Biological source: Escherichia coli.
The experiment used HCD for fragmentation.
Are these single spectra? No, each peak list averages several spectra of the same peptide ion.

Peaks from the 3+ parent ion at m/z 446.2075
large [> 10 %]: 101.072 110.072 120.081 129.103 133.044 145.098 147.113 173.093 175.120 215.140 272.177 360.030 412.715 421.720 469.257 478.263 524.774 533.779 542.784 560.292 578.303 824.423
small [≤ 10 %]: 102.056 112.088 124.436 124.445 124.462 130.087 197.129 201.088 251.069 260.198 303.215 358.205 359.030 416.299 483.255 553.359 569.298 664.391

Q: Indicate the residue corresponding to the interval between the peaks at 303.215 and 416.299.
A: Observed 113.084, residue mass 113.084, matched to leucine or isoleucine (L/I).

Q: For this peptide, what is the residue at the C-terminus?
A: Residue: arginine (R).

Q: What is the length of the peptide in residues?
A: It has 10 residues.

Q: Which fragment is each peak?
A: y(8)-H2O²⁺ (533.779), Imm-H (110.072), y(1) (175.120), y(7)-H2O²⁺ (469.257), y(8)²⁺ (542.784), y(6)-H2O²⁺ (412.715), y(6)-H2O (824.423), y(6)²⁺ (421.720), Imm-C(cam) (133.044), y(7)²⁺ (478.263), y(9)²⁺ (578.303), y(5)-H2O (664.391), y(9)-H2O²⁺ (569.298), y(2) (303.215), Imm-E (102.056), y(3) (416.299), y(4) (553.359), Imm-R-NH3 (112.088)

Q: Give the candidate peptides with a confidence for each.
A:
1. T[+79.9663]AEIC[+57.0215]EHLKR (firm, 99%)